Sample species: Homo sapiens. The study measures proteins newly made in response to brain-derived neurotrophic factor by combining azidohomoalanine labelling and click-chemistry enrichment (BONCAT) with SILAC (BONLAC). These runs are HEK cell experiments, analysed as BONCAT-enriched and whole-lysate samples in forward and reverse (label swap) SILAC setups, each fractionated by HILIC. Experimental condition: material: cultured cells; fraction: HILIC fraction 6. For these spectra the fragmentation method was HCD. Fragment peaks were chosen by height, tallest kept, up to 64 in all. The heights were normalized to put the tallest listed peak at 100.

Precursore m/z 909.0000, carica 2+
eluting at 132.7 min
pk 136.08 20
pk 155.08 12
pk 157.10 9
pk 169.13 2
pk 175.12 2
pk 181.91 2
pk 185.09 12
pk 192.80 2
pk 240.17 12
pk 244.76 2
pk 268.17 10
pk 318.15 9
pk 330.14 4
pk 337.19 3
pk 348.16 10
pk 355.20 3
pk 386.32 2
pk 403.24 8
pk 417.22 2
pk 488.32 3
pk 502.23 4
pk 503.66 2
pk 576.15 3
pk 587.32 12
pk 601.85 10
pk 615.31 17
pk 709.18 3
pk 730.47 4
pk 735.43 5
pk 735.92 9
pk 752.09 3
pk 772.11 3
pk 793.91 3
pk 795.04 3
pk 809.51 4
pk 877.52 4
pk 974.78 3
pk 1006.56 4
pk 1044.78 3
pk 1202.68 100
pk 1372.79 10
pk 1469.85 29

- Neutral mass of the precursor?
  1815.985 Da, obtained as 2 × (m/z − 1.00728).

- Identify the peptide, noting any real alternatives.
  SPYPGIPVEELFSLLR (prob. 99%)

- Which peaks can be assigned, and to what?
  136.08 -> Y immonium, 155.08 -> internal-PG, 157.10 -> a2, 175.12 -> y1, 185.09 -> b2, 268.17 -> internal-PGI, 318.15 -> internal-YPG, 330.14 -> b3-18, 348.16 -> b3, 488.32 -> y4, 502.23 -> b5, 587.32 -> a6, 601.85 -> y10^2+, 615.31 -> b6, 730.47 -> y6-18, 735.43 -> y13^2+, 877.52 -> y7, 1006.56 -> y8, 1202.68 -> y10, 1372.79 -> y12, 1469.85 -> y13

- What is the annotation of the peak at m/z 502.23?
  The ion observed at m/z 502.23 is b5. It represents the first 5 residues (SPYPG), charge 1+.